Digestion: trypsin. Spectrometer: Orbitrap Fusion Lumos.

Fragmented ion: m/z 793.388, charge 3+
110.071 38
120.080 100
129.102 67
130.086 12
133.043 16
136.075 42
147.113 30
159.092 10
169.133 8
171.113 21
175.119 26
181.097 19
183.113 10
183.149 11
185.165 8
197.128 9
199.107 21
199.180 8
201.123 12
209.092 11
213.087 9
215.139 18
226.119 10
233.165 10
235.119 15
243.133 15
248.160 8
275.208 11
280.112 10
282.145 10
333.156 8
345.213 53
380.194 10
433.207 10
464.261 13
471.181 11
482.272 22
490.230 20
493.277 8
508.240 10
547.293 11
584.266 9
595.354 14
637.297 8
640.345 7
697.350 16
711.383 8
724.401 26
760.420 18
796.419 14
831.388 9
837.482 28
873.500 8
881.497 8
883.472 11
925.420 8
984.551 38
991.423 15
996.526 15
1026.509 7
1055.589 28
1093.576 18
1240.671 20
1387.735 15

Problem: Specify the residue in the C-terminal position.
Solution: K = lysine.

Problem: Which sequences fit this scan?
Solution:
* EPTPTFSAC(cam)FGQAFLELHPTK - 99%

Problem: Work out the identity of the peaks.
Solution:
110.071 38 imm H
120.080 100 imm F
129.102 67 y(1)-H2O
130.086 12 y(1)-NH3
133.043 16 imm C(cam)
136.075 42 n/a
147.113 30 y(1)
159.092 10 n/a
169.133 8 n/a
171.113 21 n/a
175.119 26 n/a
181.097 19 n/a
183.113 10 n/a
183.149 11 n/a
185.165 8 n/a
197.128 9 n/a
199.107 21 a(2)
199.180 8 n/a
201.123 12 n/a
209.092 11 b(2)-H2O
213.087 9 n/a
215.139 18 int. LE-CO
226.119 10 n/a
233.165 10 n/a
235.119 15 int. HP
243.133 15 int. LE
248.160 8 y(2)
275.208 11 n/a
280.112 10 n/a
282.145 10 n/a
333.156 8 int. FGQ
345.213 53 y(3)
380.194 10 int. ELH
433.207 10 int. PTFS
464.261 13 y(4)-H2O
471.181 11 n/a
482.272 22 y(4)
490.230 20 n/a
493.277 8 int. LELH
508.240 10 b(5)-H2O
547.293 11 n/a
584.266 9 n/a
595.354 14 y(5)
637.297 8 n/a
640.345 7 n/a
697.350 16 n/a
711.383 8 n/a
724.401 26 y(6)
760.420 18 n/a
796.419 14 n/a
831.388 9 b(8)
837.482 28 y(7)
873.500 8 n/a
881.497 8 n/a
883.472 11 n/a
925.420 8 n/a
984.551 38 y(8)
991.423 15 b(9)
996.526 15 n/a
1026.509 7 n/a
1055.589 28 y(9)
1093.576 18 n/a
1240.671 20 y(11)
1387.735 15 y(12)

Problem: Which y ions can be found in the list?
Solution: y1, y2, y3, y4, y5, y6, y7, y8, y9, y11 and y12.

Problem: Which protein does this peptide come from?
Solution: Phosphoenolpyruvate carboxykinase (ATP) (pckA, A0A2D3L7E1), residues 397 to 417.

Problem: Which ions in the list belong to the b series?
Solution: b8 and b9.

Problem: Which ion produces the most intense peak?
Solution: m/z 120.080 is labelled imm F, which refers to the immonium ion of phenylalanine.